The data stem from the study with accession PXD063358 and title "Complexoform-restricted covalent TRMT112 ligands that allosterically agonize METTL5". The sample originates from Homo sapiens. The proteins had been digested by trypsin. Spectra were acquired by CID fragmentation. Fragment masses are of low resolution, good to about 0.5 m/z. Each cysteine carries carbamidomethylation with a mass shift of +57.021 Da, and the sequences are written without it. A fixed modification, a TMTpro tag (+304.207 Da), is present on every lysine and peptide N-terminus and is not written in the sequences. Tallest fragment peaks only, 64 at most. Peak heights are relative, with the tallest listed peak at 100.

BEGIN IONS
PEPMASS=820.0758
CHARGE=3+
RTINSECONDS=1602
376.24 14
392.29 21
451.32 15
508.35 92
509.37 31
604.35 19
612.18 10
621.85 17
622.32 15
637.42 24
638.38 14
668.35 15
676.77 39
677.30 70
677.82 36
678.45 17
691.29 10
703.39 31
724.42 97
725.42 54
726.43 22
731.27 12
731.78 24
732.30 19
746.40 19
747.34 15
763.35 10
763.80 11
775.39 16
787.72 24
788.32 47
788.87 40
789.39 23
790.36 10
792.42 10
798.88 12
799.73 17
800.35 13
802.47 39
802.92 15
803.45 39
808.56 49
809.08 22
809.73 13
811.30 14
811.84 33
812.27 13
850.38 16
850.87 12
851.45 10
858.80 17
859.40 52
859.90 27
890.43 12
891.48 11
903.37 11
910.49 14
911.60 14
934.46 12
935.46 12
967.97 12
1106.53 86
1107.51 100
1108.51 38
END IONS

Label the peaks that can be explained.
{"y1": 451.32, "y2": 508.35, "y3": 637.42, "y4": 724.42, "y6": 910.49, "y11++": 677.30, "y13++": 763.35, "b1": 392.29, "b4": 746.40, "b6": 934.46, "b8": 1106.53, "b12++": 731.27, "b16++": 911.60, "y2 iso1": 509.37, "y4 iso1": 725.42}

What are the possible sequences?
SPQESTGDPGNSSSVSEGK
Probability correct: 99%

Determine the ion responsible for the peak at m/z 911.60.
m/z 911.60 represents b16++, namely the first 16 residues (SPQESTGDPGNSSSVS), charge 2+.

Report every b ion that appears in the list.
b1, b4, b6, b8, b12 and b16.

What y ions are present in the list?
y1, y2, y3, y4, y6, y11 and y13.